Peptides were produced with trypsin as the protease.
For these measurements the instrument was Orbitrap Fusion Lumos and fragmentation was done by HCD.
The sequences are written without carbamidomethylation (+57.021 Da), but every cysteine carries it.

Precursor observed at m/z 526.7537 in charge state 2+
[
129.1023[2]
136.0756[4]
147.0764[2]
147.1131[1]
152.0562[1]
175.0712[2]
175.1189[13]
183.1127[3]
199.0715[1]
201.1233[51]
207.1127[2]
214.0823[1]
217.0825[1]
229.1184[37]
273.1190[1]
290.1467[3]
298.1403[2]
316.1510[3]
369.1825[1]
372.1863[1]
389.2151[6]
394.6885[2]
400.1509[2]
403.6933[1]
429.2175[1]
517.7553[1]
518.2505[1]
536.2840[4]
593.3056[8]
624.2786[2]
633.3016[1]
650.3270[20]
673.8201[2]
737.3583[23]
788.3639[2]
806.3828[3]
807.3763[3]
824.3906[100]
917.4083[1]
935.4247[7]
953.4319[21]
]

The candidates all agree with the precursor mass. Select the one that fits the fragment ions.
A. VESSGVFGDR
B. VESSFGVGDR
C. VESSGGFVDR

Select C (VESSGGFVDR). The counts of b and y ions that match are 10 for A, 9 for B and 12 for C.

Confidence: 0.99
Assignments: y8 824.3906, a2 201.1233, b2 229.1184, y7 737.3583, y9 953.4319, y6 650.3270, y1 175.1189, y5 593.3056, y9-H2O 935.4247, y3 389.2151, y4 536.2840, y8-H2O 806.3828, y2 290.1467, b3 316.1510, internal SS-CO 147.0764, b3-H2O 298.1403, internal SS 175.0712, internal ES-H2O 199.0715, y3-NH3 372.1863, y7^2+ 369.1825, internal ES 217.0825, y8-H2O^2+ 403.6933, y2-NH3 273.1190, y6-NH3 633.3016